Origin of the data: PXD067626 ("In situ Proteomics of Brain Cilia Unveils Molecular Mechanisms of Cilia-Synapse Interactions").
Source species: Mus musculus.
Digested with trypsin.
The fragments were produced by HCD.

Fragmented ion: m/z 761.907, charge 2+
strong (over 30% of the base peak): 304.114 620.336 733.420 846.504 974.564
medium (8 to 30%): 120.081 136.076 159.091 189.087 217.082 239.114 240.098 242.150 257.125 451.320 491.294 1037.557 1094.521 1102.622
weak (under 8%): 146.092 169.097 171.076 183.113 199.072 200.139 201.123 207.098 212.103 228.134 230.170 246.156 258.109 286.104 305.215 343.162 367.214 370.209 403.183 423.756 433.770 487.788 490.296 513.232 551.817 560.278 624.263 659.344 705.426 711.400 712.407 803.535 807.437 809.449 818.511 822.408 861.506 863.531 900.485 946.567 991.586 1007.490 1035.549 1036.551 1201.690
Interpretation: (+304.21)-WELLQQVDTS, probability 99%
Mods: a TMTpro tag on the N-terminus | Theoretical neutral mass: 1521.8000 Da | Matched intensity: 65% | Bond coverage: 8 of 9 | Taxon: Homo sapiens | Measured neutral mass: 1521.799 Da | Order not fixed by the main ion series: T9-S10
What each peak is:
| m/z | ion |
|---|---|
| 207.098 | y2 |
| 491.294 | b1 |
| 620.336 | b2 |
| 733.420 | b3 |
| 846.504 | b4 |
| 974.564 | b5 |
| 1102.622 | b6 |
| 1201.690 | b7 |
| 189.087 | y2-H2O |
| 304.114 | y3-H2O |
| 403.183 | y4-H2O |
| 705.426 | a3 |
| 818.511 | a4 |
| 946.567 | a5 |
| 199.072 | int DT-H2O |
| 200.139 | int QV-CO |
| 217.082 | int DT |
| 228.134 | int QV |
| 242.150 | int LQ |
| 257.125 | int QQ |
| 343.162 | int QVD |
| 370.209 | int LQQ |
| 159.091 | immonium W |
| 305.215 | tag ion |